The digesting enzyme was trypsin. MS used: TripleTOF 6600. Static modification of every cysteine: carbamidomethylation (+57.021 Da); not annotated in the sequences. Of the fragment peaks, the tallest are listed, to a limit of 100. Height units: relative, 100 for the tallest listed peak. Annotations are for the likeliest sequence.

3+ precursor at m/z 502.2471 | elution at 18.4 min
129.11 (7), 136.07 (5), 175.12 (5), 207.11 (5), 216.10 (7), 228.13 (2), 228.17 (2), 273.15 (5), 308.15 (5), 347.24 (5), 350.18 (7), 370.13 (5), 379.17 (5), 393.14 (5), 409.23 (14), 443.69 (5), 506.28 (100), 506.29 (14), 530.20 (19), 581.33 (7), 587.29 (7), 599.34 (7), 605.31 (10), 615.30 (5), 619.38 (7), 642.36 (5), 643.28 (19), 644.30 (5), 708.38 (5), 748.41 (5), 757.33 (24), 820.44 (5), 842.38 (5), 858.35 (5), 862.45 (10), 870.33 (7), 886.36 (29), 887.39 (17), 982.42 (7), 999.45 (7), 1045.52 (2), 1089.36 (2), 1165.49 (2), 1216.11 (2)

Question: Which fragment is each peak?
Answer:
ion	m/z
y3 +PHR	409.23
y4 +P	506.28
y5 +L	619.38
y6 +E	748.41
y7 +N	862.45
b4	530.20
b5 +I	643.28
b6 +N	757.33
b6²⁺	379.17
b7 +E	886.36
b7²⁺	443.69
b8 +L	999.45
b8-NH3	982.42
int(IN)	228.13
imm Y	136.07

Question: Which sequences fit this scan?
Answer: HYNDINELPPHR
Posterior probability: 99%